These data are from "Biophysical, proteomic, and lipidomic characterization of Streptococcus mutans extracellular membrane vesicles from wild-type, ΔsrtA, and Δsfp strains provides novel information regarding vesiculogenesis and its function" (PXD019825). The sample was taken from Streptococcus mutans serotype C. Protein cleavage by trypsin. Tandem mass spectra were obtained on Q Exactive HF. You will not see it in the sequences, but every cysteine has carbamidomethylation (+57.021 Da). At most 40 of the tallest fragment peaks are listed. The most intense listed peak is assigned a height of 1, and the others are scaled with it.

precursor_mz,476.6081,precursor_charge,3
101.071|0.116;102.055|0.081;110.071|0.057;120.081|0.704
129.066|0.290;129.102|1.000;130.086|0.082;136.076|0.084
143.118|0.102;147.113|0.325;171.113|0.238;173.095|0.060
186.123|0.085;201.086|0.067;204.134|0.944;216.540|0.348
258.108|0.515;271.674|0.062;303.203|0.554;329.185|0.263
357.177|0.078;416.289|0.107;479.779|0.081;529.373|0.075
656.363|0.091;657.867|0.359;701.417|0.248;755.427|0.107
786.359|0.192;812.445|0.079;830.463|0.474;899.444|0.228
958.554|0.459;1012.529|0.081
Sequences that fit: {"IGAEVKEGDILVGK": "99%"}
Theoretical neutral mass: 1426.8031 Da
Precursor mass error: -0.5 ppm
Share of listed intensity explained: 77%
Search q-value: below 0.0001
Protein: DNA-directed RNA polymerase subunit beta (rpoB, Q8DS46)
Location: 828-841
Organism: Streptococcus mutans
Order taken from the database: A3-V5, G8-D9
Fragment matches: 147.113 y(1), 204.134 y(2), 303.203 y(3), 416.289 y(4), 529.373 y(5), 701.417 y(7), 830.463 y(8), 958.554 y(9), 479.779 y(9) 2+, 657.867 y(13) 2+, 171.113 b(2), 899.444 b(9), 1012.529 b(10), 129.102 y(1)-H2O, 130.086 y(1)-NH3, 186.123 y(2)-H2O, 812.445 y(8)-H2O, 143.118 a(2), 101.071 GA-CO internal, 129.066 GA internal, 201.086 AE internal, 258.108 GAE internal, 357.177 GAEV internal, 102.055 imm(E)